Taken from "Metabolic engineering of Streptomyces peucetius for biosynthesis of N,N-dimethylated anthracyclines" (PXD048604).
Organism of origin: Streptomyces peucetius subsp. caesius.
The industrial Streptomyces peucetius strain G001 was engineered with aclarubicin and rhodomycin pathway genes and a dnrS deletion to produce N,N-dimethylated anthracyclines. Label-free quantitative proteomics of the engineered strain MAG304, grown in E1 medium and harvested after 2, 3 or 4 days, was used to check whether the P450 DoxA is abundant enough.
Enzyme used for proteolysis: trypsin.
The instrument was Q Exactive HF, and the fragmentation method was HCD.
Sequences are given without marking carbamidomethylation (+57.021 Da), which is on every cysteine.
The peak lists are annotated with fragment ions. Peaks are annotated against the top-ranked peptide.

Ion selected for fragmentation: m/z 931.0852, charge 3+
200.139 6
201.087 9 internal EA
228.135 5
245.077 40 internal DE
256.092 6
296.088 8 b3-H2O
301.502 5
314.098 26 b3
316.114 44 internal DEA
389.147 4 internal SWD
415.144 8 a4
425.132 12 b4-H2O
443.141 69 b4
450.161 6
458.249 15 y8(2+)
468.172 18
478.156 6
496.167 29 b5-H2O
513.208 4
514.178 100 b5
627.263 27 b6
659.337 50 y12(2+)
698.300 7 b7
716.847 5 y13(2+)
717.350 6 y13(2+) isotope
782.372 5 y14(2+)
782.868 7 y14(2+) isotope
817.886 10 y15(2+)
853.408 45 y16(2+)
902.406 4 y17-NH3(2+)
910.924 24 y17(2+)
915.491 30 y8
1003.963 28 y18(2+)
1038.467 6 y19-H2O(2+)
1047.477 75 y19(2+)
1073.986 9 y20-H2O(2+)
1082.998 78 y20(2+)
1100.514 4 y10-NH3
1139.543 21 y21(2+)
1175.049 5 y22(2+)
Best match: [-17.0265]-QSDEALASWDAAMDTVSDAAHAAYRR
Match confidence: firm
Mods: cyclisation to pyroglutamate on the N-terminus; Order not fixed by the main ion series: Q1-D3, T15-D18, A19-R26